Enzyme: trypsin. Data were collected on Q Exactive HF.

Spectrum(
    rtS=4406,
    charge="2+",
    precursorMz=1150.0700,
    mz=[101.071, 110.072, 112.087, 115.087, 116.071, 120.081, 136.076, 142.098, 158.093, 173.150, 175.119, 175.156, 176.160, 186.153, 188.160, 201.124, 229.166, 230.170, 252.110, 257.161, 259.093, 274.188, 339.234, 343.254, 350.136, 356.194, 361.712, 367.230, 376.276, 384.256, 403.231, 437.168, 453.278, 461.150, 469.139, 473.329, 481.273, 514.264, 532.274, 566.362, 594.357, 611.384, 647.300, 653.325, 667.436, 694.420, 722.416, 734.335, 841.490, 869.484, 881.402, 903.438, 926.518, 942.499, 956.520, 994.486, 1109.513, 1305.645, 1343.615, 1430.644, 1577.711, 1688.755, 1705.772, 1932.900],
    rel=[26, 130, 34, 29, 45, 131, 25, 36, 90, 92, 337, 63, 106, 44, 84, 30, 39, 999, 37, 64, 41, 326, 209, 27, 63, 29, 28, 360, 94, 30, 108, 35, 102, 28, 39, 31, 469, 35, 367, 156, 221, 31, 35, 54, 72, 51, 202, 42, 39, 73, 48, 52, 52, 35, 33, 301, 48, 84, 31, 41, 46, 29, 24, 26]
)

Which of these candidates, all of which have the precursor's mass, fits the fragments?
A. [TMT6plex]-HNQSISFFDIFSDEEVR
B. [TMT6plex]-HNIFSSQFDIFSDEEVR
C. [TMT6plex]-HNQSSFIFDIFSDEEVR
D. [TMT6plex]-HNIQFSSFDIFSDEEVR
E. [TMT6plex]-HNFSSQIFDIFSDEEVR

Answer: D, [TMT6plex]-HNIQFSSFDIFSDEEVR. Matching the b and y ions to the spectrum gives 14 for A, 16 for B, 14 for C, 22 for D and 14 for E.

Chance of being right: 99%
Fragment annotation:
ion	m/z
Imm-Q	101.071
Imm-H	110.072
Imm-R-NH3	112.087
Imm-F	120.081
y1-NH3	158.093
y1	175.119
whole tag	230.170
y2-NH3	257.161
internal EE	259.093
y2	274.188
a1	339.234
internal SFD	350.136
internal NIQ	356.194
b1	367.230
y3	403.231
internal SSFD	437.168
a2	453.278
internal SDEE	461.150
b2	481.273
y4-H2O	514.264
y4	532.274
a3	566.362
b3	594.357
y5	647.300
b9 2+	653.325
a4	694.420
b4	722.416
y6	734.335
a5	841.490
b5	869.484
y7	881.402
b6	956.520
y8	994.486
y9	1109.513
b9	1305.645
y11	1343.615
y12	1430.644
y13	1577.711
y14-NH3	1688.755
y14	1705.772
y16	1932.900